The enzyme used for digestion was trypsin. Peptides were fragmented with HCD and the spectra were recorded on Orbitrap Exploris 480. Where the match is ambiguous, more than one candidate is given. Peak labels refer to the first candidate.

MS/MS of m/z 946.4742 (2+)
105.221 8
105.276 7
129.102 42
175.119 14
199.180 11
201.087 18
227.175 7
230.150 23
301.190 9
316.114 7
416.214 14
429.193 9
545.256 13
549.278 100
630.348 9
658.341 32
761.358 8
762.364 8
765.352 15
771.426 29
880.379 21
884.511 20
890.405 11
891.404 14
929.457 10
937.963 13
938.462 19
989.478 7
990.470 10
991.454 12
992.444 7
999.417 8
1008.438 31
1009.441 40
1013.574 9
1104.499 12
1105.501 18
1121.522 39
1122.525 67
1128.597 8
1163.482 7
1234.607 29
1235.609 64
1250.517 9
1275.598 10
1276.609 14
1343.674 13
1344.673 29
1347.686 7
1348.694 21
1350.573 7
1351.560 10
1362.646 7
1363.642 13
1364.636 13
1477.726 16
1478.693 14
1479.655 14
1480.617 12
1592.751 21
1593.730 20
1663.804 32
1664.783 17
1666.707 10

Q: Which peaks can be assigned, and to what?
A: y4 = 549.278; y9 = 1121.522; b6 = 658.341; y8 = 1008.438; b7 = 771.426; y10 = 1234.607; b2 = 230.150; y7 = 880.379; b8 = 884.511; precursor-17^2+i = 938.462; y6 = 765.352; y1 = 175.119; b4 = 416.214; precursor-17^2 = 937.963; b5 = 545.256; b12 = 1343.674; y9-17 = 1104.499; b3 = 301.190; a6 = 630.348; internal-ADE = 316.114; y11 = 1347.686

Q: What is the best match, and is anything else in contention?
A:
- TKADEIILQDTDPNYR, probability 99%

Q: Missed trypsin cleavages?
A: Uncut after K2; total 1.

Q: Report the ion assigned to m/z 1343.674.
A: The ion observed at m/z 1343.674 is b12. It represents the first 12 residues (TKADEIILQDTD), charge 1+.

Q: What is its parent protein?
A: Bacterial membrane protein YfhO (BILFYP9_02351, A0A6N2UY51, Bacteroides intestinalis), residues 566 to 581 (shared; other genes: 6).